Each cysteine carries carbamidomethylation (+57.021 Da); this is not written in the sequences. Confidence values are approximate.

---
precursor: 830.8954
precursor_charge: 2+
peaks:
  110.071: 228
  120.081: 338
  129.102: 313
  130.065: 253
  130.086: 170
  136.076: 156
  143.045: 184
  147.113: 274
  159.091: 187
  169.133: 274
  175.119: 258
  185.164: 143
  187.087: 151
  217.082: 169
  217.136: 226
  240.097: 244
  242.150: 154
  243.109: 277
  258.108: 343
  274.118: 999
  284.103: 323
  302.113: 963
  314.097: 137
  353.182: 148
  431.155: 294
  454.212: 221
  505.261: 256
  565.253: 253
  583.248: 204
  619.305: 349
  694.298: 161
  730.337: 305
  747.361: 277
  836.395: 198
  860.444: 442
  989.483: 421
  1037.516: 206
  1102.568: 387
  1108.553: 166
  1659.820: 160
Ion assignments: y1 (147.113); y4 (505.261); y5 (619.305); y6 (747.361); y7 (860.444); y8 (989.483); y9 (1102.568); b2 (302.113); b3 (431.155); y1-H2O (129.102); y1-NH3 (130.086); y6-NH3 (730.337); b2-H2O (284.103); a2 (274.118); int EQ-H2O (240.097); int QL (242.150); int QN (243.109); int EQ (258.108); immonium W (159.091)
Suggested sequence: DWEQLEIQNTQEK (confident, 99%)
Mods: none
Chemical formula: C71H109N19O27
Intensity explained: 62%
Cleavages seen: 9 of 12
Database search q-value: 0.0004

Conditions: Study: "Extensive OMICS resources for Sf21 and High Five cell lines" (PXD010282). Organisms in this study: Spodoptera frugiperda and Trichoplusia ni. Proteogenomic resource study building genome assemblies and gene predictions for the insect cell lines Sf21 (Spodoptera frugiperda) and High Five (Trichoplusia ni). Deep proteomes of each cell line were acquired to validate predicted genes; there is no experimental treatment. Conditions of this sample: strain: Sf21; material: cells; extract: tryptic peptides, high pH reversed-phase prefractionated; method: MaxQuant Andromeda peak list, HCD FTMS. The peptides result from digestion with trypsin. Peaks come from MaxQuant's processed lists, in which most multiply charged fragments are given as 1+.